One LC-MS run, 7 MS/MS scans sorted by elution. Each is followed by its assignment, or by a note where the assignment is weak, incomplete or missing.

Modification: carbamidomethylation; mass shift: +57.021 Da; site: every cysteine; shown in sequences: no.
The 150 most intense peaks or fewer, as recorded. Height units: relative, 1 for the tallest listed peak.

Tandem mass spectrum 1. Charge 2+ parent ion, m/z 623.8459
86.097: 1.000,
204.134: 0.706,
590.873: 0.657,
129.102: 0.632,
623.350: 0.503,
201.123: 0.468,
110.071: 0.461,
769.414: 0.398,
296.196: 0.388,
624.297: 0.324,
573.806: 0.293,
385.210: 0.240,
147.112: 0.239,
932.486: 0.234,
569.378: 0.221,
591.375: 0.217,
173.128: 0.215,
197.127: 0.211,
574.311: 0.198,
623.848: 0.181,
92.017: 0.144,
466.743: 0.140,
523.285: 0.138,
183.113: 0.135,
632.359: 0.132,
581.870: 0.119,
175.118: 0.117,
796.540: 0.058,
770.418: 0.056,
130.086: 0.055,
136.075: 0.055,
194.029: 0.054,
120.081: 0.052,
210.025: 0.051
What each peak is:
86.097: Imm-L/I
110.071: Imm-H
129.102: y1-H2O
130.086: y1-NH3
136.075: Imm-Y
147.112: y1
173.128: a2
183.113: b2-H2O
201.123: b2
204.134: y2
296.196: b3-H2O
385.210: y7++
466.743: y8++
523.285: y9++
573.806: y10++
574.311: y10++ 13C
632.359: y6
769.414: y7
770.418: y7 13C
932.486: y8
Best hit: VTLYHDVTIGK with an M+1 precursor
Confidence: high, 99%
Not ruled out: none in contention
Formula: C57H92N14O17; Monoisotopic mass: 1244.6765 Da; Protein's organism: Pseudomonas putida; Stretches of unproven order: D6-I9

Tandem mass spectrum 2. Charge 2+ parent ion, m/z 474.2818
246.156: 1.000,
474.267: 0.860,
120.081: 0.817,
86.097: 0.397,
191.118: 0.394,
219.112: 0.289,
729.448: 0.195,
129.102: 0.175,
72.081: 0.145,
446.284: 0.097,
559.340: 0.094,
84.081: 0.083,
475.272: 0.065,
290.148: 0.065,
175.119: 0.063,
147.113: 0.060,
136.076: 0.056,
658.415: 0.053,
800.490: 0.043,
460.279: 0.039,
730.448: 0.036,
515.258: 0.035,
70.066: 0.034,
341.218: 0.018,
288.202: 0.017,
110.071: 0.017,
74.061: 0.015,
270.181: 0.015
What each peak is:
72.081: Imm-V
84.081: Imm-K-NH3
86.097: Imm-L/I
120.081: Imm-F
129.102: y1-H2O
147.113: y1
191.118: a2
219.112: b2
270.181: internal AVV
290.148: b3
341.218: internal AAVV
460.279: y4
559.340: y5
658.415: y6
729.448: y7
730.448: y7 13C
800.490: y8
Best hit: FAAVVALQ[+0.9840]K
Confidence: fairly high, 95%
Not ruled out: none in contention
Formula: C45H74N10O12; Monoisotopic mass: 946.5488 Da; Mass error: +0.3 ppm; Protein's organism: Pseudomonas putida; Stretches of unproven order: A6-Q8

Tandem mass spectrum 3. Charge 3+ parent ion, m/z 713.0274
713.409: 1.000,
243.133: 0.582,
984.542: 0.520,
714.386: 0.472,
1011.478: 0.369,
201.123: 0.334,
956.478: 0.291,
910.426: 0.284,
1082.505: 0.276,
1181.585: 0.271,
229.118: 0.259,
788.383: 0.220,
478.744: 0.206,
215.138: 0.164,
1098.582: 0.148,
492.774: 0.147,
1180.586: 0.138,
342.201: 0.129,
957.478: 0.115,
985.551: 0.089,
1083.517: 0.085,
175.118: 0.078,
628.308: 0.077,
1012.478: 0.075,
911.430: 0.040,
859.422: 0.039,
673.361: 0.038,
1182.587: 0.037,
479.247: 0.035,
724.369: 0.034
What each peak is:
175.118: y1
478.744: y9++
479.247: y9++ 13C
673.361: y6
788.383: y7
859.422: y8
956.478: y9
957.478: y9 13C
1180.586: b12
1181.585: b12 13C
1182.587: b12 13C2
Best hit: GLDGLIHTTSGQPADADVNVR with an M+1 precursor
Confidence: fairly high, 90%
Not ruled out: none in contention
Formula: C89H146N28O33; Monoisotopic mass: 2135.0607 Da; Protein's organism: Pseudomonas putida; Stretches of unproven order: G1-Q12, A16-V20

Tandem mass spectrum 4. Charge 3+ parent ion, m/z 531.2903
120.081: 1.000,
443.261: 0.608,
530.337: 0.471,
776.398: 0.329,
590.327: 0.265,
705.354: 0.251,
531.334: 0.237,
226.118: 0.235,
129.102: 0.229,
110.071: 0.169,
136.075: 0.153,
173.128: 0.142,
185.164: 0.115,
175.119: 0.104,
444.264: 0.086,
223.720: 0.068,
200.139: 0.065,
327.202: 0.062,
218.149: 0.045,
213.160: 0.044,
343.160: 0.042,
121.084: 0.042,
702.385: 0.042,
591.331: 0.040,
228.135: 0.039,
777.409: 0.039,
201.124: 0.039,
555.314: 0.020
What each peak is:
120.081: Imm-F
121.084: Imm-F 13C
129.102: y1-H2O
185.164: a2
200.139: y2-H2O
201.124: y2-NH3
213.160: b2
218.149: y2
226.118: internal PQ
228.135: internal LN
327.202: b3
343.160: internal NID
443.261: y4
444.264: y4 13C
555.314: b5
590.327: y5
591.331: y5 13C
702.385: b6
705.354: y6
776.398: y7
Best hit: VLNIDFLADFPQAK with an M+1 precursor
Confidence: high, 99%
Not ruled out: none in contention
Formula: C75H115N17O21; Monoisotopic mass: 1589.8453 Da; Protein's organism: Pseudomonas putida; Stretches of unproven order: V1-L2, I4-D5, P11-Q12, A13-K14

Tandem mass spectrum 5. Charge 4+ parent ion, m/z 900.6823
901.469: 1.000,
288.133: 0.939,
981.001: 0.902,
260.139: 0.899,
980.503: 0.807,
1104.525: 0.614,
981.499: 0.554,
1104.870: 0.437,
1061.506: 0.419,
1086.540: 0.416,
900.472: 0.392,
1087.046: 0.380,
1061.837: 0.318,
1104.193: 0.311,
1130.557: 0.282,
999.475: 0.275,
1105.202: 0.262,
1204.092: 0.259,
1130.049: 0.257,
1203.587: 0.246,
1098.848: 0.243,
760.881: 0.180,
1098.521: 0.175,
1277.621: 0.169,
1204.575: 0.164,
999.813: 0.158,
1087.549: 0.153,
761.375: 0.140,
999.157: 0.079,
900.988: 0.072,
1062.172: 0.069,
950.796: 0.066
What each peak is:
260.139: a2
288.133: b2
760.881: y12++
980.503: y16++
981.001: y16++ 13C
981.499: y16++ 13C2
999.157: y25+++
1086.540: y18++
1087.046: y18++ 13C
1087.549: y18++ 13C2
1104.193: y28+++
1104.525: y28+++ 13C
1130.049: y19++
1130.557: y19++ 13C
1203.587: y20++
1204.092: y20++ 13C
1277.621: y10-NH3
Best hit: TWESVEQNAFFSPDPDKVPELEAYMDQLRR with an M+2 precursor
Confidence: low, 55%
Not ruled out: none in contention

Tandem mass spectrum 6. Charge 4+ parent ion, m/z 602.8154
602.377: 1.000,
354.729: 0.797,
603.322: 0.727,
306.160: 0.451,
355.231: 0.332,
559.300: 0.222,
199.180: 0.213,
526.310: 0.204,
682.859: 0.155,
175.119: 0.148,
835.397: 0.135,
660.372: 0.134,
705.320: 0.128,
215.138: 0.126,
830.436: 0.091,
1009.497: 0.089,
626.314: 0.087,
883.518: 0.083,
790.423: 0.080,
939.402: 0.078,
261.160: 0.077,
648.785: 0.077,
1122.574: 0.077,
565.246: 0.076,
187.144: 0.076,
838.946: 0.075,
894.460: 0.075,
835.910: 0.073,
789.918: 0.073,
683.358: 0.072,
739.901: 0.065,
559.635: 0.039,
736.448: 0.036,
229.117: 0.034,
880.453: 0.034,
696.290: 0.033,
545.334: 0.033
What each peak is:
175.119: y1
306.160: y2
526.310: b5
565.246: y5
648.785: y11++
696.290: y6
705.320: y12++
736.448: b7
835.397: y14++
883.518: b8
939.402: y8
Best hit: VGVRNPLFLLDEIDKMGSDMR with an M+3 precursor
Confidence: high, 99%
Not ruled out: none in contention
Formula: C104H173N29O32S2; Monoisotopic mass: 2404.2243 Da; Protein's organism: Pseudomonas putida; Stretches of unproven order: V1-N5, P6-L7, D11-I13, D14-K15, G17-D19

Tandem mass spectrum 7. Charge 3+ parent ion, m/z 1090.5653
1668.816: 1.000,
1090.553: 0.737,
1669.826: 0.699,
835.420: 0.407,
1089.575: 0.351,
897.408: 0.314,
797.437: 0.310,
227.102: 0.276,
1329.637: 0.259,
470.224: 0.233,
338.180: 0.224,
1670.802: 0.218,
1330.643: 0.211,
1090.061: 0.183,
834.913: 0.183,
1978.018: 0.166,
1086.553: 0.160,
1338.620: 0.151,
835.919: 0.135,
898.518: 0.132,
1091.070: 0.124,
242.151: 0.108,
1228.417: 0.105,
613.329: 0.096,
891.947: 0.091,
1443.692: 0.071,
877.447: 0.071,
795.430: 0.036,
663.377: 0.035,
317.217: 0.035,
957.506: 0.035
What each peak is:
317.217: y3
663.377: y6
834.913: y14++
835.420: y14++ 13C
835.919: y14++ 13C2
957.506: y8
1086.553: y9
1329.637: y11
1330.643: y11 13C
1668.816: y14
1669.826: y14 13C
1978.018: y17
Best hit: AAEFTITVNSVSAPVLPELNEEFFAQFGIK with an M+1 precursor
Confidence: low, 60%
Not ruled out: none in contention

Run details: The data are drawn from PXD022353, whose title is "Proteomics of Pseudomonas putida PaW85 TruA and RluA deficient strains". Organism(s): Pseudomonas putida KT2440. Cells grown in M9 glucose + casamino acids to mid-log (OD580 ~1.0); whole-cell proteome trypsin digested; label-free LC-MS/MS on Agilent 1200 nanoLC with LTQ Orbitrap XL; MaxQuant/Perseus quantification. Experimental condition: strain: PaW85 (KT2440 isogenic); material: whole cells; genotype: wild type; medium: M9 glucose + casamino acids; time: mid-log phase. enzyme=trypsin. Analysis was carried out on LTQ Orbitrap XL.